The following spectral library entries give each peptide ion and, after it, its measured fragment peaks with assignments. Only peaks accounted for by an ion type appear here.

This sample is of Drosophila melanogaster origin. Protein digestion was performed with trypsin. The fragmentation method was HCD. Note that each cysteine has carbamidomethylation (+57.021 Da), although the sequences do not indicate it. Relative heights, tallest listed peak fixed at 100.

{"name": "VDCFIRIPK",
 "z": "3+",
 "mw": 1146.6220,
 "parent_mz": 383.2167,
 "mz": [120.081, 129.103, 130.087, 147.113, 187.109, 215.104, 244.167, 513.354, 524.790, 577.294, 626.437, 773.507],
 "intensity": [100, 94, 16, 35, 18, 15, 78, 25, 19, 17, 55, 83],
 "label": ["immonium F", "y1-H2O+", "y1-NH3+", "y1+", "a2+", "b2+", "y2+", "y4+", "y8++", "internal CFIR", "y5+", "y6+"]}
P(correct): 0.99

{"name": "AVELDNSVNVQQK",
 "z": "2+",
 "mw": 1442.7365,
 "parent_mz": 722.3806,
 "mz": [129.103, 130.087, 143.119, 147.113, 171.114, 200.140, 228.135, 258.146, 275.172, 300.157, 385.221, 386.205, 403.230, 616.342, 715.410, 802.447, 916.486, 1031.515, 1144.596, 1273.644],
 "intensity": [100, 21, 96, 33, 95, 22, 17, 18, 15, 50, 19, 19, 21, 28, 16, 18, 35, 46, 32, 15],
 "label": ["y1-H2O+", "y1-NH3+", "a2+", "y1+", "b2+", "internal VQ-CO", "internal VQ", "y2-NH3+", "y2+", "b3+", "y3-H2O+", "y3-NH3+", "y3+", "y5+", "y6+", "y7+", "y8+", "y9+", "y10+", "y11+"]}
P(correct): 0.99

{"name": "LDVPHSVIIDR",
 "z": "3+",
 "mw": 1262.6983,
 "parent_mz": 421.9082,
 "mz": [110.072, 158.093, 175.120, 187.108, 201.124, 207.125, 229.119, 235.120, 403.232, 420.242, 468.769, 516.316, 615.385, 684.409, 702.417, 839.476, 936.531],
 "intensity": [39, 10, 59, 24, 22, 12, 19, 62, 30, 20, 22, 81, 100, 14, 83, 24, 18],
 "label": ["immonium H", "y1-NH3+", "y1+", "internal SV", "a2+", "internal PH-CO", "b2+", "internal PH", "y3+", "y7++", "y8++", "y4+", "y5+", "y6-H2O+", "y6+", "y7+", "y8+"]}
P(correct): 0.99

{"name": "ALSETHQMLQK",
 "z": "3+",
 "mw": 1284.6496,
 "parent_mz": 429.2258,
 "mz": [101.072, 110.072, 129.103, 130.087, 147.113, 157.134, 185.129, 189.088, 217.083, 239.115, 244.166, 257.162, 258.145, 272.161, 275.172, 388.256, 392.711, 443.236, 519.298, 551.274, 630.329, 647.357, 784.417, 885.464],
 "intensity": [11, 17, 30, 20, 27, 100, 19, 14, 13, 8, 7, 9, 14, 7, 8, 5, 6, 9, 9, 18, 14, 13, 12, 13],
 "label": ["immonium Q", "immonium H", "y1-H2O+", "y1-NH3+", "y1+", "a2+", "b2+", "internal SE-CO", "internal SE", "internal TH", "a3+", "y2-H2O+", "y2-NH3+", "b3+", "y2+", "y3+", "y6++", "y7++", "y4+", "y9++", "y5-NH3+", "y5+", "y6+", "y7+"]}
P(correct): 0.99

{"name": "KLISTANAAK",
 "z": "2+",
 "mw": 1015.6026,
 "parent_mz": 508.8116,
 "mz": [101.108, 129.103, 130.087, 147.114, 218.151, 225.161, 242.188, 289.188, 337.261, 355.271, 662.349, 775.434, 799.474, 888.519],
 "intensity": [5, 100, 14, 20, 6, 5, 7, 4, 6, 5, 30, 45, 4, 22],
 "label": ["a1+", "y1-H2O+", "y1-NH3+", "y1+", "y2+", "b2-NH3+", "b2+", "y3+", "b3-H2O+", "b3+", "y7+", "y8+", "b8+", "y9+"]}
P(correct): 0.99